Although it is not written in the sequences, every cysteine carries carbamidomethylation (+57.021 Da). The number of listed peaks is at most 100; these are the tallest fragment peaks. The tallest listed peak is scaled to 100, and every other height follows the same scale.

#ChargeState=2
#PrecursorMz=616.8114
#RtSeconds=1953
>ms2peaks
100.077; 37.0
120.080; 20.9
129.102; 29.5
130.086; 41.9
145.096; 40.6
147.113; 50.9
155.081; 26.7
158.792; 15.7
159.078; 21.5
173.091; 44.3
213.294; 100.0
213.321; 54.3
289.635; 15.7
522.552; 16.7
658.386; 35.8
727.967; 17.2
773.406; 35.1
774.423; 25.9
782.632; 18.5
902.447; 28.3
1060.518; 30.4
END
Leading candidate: ATGTEDGPPFIK [probable, 90%]
Bonds covered: 5 of 11 | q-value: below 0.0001 | Neutral mass: 1231.608 Da
Marked peaks:
120.080 → immonium F
129.102 → y1-H2O
130.086 → y1-NH3
145.096 → a2
147.113 → y1
155.081 → b2-H2O
173.091 → b2
658.386 → y6
773.406 → y7
902.447 → y8
1060.518 → y10

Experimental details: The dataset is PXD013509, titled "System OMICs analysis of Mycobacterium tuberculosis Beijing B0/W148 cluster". Sample: Mycobacterium tuberculosis. Protein cleavage by trypsin. For these measurements the instrument was Q Exactive.